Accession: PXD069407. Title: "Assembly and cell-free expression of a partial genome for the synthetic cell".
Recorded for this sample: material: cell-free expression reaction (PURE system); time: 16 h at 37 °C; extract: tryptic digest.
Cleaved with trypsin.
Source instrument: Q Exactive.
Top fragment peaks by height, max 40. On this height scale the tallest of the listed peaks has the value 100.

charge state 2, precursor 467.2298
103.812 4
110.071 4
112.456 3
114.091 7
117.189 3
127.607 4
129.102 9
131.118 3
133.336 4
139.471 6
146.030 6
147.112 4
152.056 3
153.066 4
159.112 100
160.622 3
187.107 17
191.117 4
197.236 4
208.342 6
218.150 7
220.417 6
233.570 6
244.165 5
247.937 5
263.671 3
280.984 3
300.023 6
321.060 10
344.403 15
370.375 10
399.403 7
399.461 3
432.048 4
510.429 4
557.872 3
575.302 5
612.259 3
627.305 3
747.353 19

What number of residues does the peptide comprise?
Residues: 9.

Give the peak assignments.
147.112 = y(1), 218.150 = y(2), 575.302 = y(5), 747.353 = y(7), 187.107 = b(2), 129.102 = y(1)-H2O, 159.112 = a(2)

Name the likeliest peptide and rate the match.
SVGDEVEAK - near certain, 98%

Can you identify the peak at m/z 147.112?
m/z 147.112 is y(1): the last residue (K), charge 1+.

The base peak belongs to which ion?
m/z 159.112 is identified as a(2), representing the first 2 residues (SV), charge 1+, minus CO.

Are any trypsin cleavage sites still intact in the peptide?
The peptide contains none.

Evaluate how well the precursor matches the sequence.
The calculated m/z comes out at 467.2298, for an error of 0.0 ppm.